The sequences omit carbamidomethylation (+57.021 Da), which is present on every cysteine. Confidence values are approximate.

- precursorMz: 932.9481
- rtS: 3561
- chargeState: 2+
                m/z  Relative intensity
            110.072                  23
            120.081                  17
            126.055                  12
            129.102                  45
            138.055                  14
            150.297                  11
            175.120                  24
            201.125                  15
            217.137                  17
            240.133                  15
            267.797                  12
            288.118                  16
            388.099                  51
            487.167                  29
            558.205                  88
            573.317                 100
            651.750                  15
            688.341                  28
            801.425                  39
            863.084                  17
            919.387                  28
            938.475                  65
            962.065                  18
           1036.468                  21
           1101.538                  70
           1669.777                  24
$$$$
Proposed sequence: ISESEAFYHLDAPVMR 90%
PTMs: none
Monoisotopic mass: 1863.8825 Da
Mass error: -0.5 ppm
Explained intensity: 49%
Bonds covered: 7 of 15
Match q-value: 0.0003
Species: Apis mellifera
Stretches of unproven order: I1-S2, E3-F7, A12-M15
Matched peaks: 110.072 -> immonium H | 120.081 -> immonium F | 175.120 -> y1 | 201.125 -> b2 | 288.118 -> internal SEA | 573.317 -> y5 | 688.341 -> y6 | 801.425 -> y7 | 938.475 -> y8 | 1101.538 -> y9

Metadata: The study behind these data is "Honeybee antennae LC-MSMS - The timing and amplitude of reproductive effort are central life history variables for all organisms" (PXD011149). Origin (species): Apis mellifera. The protease used was trypsin. Note that the instrument was Q Exactive.